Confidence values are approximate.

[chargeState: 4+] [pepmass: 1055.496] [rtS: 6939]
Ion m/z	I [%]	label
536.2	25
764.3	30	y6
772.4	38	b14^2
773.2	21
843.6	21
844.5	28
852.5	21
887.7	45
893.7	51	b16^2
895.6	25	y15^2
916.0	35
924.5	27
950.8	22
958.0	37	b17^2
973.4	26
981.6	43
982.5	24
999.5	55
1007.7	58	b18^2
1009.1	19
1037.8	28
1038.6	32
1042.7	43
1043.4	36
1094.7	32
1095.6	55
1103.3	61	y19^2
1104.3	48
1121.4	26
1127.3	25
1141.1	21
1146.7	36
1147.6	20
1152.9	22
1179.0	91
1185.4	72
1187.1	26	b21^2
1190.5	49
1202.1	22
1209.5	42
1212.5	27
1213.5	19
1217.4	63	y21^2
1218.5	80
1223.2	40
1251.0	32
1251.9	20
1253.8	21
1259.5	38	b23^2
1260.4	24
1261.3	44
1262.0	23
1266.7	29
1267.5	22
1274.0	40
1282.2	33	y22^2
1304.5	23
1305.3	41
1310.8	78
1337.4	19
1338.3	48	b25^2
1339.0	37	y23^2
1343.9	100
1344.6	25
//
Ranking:
- M(+15.99)LGQTPTKEELDAIIEEVDEDGSGTIDFEEFLVM(+15.99)MVR - tentative
- M(+15.99)LGQTPTKEELDAIIEEVDEDGSGTIDFEEFLVMM(+15.99)VR - tentative
- MLGQTPTKEELDAIIEEVDEDGSGTIDFEEFLVM(+15.99)M(+15.99)VR - doubtful
Positional isomers that this scan does not fully resolve.
Observed mass: 4217.955 Da

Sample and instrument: Proteins were subjected to digestion with trypsin. Fragmentation technique: CID. Expect fragment mass errors of up to 0.5 m/z.